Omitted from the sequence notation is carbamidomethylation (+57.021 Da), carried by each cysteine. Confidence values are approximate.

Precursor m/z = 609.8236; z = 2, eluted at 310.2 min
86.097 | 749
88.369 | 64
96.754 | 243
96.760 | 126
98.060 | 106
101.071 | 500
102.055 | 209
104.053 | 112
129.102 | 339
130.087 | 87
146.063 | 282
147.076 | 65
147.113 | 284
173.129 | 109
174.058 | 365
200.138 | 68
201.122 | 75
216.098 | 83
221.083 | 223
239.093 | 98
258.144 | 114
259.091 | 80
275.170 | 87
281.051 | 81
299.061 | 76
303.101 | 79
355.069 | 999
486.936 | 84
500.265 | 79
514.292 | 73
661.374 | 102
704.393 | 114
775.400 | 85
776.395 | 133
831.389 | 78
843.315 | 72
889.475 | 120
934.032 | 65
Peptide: (+42.01)-MEESAKLIQK, 99%
Modifications: acetylation on the N-terminus | Elemental formula: C52H91N13O18S | Theoretical neutral mass: 1217.6326 Da | Precursor mass error: +0.1 ppm | Backbone bonds with an ion: 5 of 9 | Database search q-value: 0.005 | Residues whose order the peaks leave open: E3-L7
Marked peaks:
86.10 Imm-L/I
101.07 Imm-Q
102.06 Imm-E
104.05 Imm-M
129.10 y1-H2O
130.09 y1-NH3
146.06 a1
147.11 y1
174.06 b1
258.14 y2-NH3
275.17 y2
303.10 b2
514.29 y9-H2O^2
831.39 b7

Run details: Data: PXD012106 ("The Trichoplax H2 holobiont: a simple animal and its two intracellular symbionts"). Taxonomy: Trichoplax sp. H2. Conditions of this sample: material: whole animals. The sample was digested using trypsin. The peptide ions were fragmented by HCD; the mass spectrometer was Q Exactive.